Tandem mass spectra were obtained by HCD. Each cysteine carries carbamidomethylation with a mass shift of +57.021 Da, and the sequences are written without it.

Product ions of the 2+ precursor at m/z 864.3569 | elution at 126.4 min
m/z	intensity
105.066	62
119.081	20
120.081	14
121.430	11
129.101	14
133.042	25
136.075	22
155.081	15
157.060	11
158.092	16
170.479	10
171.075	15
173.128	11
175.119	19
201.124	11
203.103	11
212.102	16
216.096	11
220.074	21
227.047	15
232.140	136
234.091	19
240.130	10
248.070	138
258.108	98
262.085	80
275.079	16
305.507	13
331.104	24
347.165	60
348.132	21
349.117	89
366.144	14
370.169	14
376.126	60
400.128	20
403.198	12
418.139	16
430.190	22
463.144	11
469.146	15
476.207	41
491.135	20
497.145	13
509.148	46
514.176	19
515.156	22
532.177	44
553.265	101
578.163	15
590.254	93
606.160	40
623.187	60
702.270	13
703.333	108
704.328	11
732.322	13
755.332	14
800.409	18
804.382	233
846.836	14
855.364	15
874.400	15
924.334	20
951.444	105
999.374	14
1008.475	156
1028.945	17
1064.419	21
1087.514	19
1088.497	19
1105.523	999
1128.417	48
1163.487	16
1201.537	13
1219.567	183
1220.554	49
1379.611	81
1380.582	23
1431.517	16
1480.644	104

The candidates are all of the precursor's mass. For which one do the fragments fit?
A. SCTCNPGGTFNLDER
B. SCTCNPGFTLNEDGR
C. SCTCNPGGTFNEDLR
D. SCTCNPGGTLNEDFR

SCTCNPGFTLNEDGR, candidate B. For the b and y ions, the match counts are 12 for A, 19 for B, 12 for C and 12 for D.

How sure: 99%
Annotated peaks: imm(F) 120.081 | imm(C(cam)) 133.042 | int(PG) 155.081 | y1-NH3+ 158.092 | y1+ 175.119 | int(NP) 212.102 | a2+ 220.074 | y2+ 232.140 | int(CT-CO) 234.091 | b2+ 248.070 | int(CT) 262.085 | int(CN) 275.079 | b3-H2O+ 331.104 | y3+ 347.165 | b3+ 349.117 | int(TCN) 376.126 | int(PGFT) 403.198 | y4+ 476.207 | b4-H2O+ 491.135 | b4+ 509.148 | y10++ 553.265 | y5+ 590.254 | b5-NH3+ 606.160 | b5+ 623.187 | y6+ 703.333 | y13-NH3++ 732.322 | y7+ 804.382 | b8+ 924.334 | y8+ 951.444 | y9+ 1008.475 | y10-H2O+ 1087.514 | y10-NH3+ 1088.497 | y10+ 1105.523 | y11+ 1219.567 | y12+ 1379.611 | y13+ 1480.644